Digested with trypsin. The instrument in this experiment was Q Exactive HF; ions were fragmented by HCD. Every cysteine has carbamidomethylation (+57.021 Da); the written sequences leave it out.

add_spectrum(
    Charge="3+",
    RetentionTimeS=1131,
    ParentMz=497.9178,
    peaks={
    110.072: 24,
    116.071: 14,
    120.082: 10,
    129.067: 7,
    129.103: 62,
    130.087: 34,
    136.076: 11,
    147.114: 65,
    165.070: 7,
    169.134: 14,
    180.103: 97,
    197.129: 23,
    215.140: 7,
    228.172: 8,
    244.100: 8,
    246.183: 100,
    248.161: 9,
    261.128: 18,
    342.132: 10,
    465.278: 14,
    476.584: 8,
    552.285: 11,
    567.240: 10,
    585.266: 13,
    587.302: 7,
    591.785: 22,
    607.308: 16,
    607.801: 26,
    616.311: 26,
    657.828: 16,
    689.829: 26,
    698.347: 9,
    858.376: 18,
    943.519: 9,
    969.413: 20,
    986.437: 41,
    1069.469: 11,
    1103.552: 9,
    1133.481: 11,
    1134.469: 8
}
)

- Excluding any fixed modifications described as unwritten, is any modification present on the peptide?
  Yes (oxidation on M2).

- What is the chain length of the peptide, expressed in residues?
  Residue count: 12.

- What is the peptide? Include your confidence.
  * LM(+15.99)QCLSRPEDVK (0.99)

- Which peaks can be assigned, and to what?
  147.11: y1; 246.18: y2; 587.30: y5; 943.52: y8; 1103.55: y9; 552.29: y9++; 616.31: y10++; 689.83: y11++; 261.13: b2; 129.10: y1-H2O; 130.09: y1-NH3; 228.17: y2-H2O; 607.31: y10-H2O++; 607.80: y10-NH3++; 657.83: y11-CH4SO++; 197.13: b2-CH4SO; 476.58: precursor-CH4SO+++; 342.13: internal PED